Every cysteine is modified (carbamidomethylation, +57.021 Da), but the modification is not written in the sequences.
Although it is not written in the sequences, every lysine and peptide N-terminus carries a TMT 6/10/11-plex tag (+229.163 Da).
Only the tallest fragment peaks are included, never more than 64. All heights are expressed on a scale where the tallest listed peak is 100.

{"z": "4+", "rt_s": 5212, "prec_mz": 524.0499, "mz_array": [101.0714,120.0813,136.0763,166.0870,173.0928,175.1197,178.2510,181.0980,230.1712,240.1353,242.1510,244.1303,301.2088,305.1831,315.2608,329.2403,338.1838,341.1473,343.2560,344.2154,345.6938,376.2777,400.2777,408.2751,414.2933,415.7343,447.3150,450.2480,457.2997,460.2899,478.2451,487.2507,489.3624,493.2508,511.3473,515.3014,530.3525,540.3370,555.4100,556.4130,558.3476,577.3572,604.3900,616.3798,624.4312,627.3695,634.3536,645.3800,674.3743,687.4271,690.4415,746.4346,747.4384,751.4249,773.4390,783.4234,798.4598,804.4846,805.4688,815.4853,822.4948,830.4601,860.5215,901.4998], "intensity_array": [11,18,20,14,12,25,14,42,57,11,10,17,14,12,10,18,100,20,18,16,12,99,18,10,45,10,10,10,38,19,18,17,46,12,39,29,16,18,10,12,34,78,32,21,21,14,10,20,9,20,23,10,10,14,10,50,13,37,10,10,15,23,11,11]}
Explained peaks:
376.2777 → y1
489.3624 → y2
604.3900 → y3
751.4249 → y4
329.2403 → b1
400.2777 → b2
457.2997 → b3
558.3476 → b4
645.3800 → b5
773.4390 → b6
830.4601 → b7
687.4271 → y4-CH4SO
815.4853 → y5-CH4SO
540.3370 → b4-H2O
627.3695 → b5-H2O
530.3525 → a4
101.0714 → Imm-Q
230.1712 → tag ion
Best hit: VAGTSQGVTALQM[+15.9949]DIK
Confidence in the match: firm, 99%
PTMs: oxidation on M13
Molecular formula: C84[13C]8H159N21[15N]2O29S
Explained intensity: 34%
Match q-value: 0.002
From protein: Polyribonucleotide nucleotidyltransferase (pnp, B8FR00)
Position in protein: 500-515
Organism: Desulfitobacterium hafniense
Observed mass: 2092.170 Da

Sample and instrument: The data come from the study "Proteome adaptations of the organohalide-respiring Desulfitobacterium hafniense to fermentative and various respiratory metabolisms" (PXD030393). The sample was sourced from Desulfitobacterium hafniense DCB-2. Sample conditions: strain: DCB-2; material: cells; extract: OFF-Gel peptide fraction; fraction: 06. enzyme=trypsin. The measurements used Orbitrap Fusion Lumos as the mass spectrometer and HCD for fragmentation.